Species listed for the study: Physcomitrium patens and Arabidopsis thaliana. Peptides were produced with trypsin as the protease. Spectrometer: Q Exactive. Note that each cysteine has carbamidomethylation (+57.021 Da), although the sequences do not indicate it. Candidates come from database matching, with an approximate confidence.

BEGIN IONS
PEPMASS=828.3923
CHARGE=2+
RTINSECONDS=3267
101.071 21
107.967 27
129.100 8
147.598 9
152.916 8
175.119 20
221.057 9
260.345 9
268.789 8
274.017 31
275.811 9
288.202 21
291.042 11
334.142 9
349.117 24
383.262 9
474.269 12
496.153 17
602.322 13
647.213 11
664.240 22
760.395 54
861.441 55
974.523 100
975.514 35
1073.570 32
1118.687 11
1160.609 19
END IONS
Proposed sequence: M[Dioxidation]GQM[Oxidation]SVLTGTQGEIR (confidence 90%)
Calculated monoisotopic mass: 1654.7655 Da; Error: +2.8 ppm; Explained intensity: 65%; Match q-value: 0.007; Neutral mass: 1654.770 Da
Assigned peaks:
101.07,imm Q
175.12,y1
221.06,b2
288.20,y2
334.14,internal M[Oxidation]SV
349.12,b3
474.27,y4
496.15,b4
602.32,y5
664.24,b6-H2O
760.40,y7
861.44,y8
974.52,y9
1160.61,y11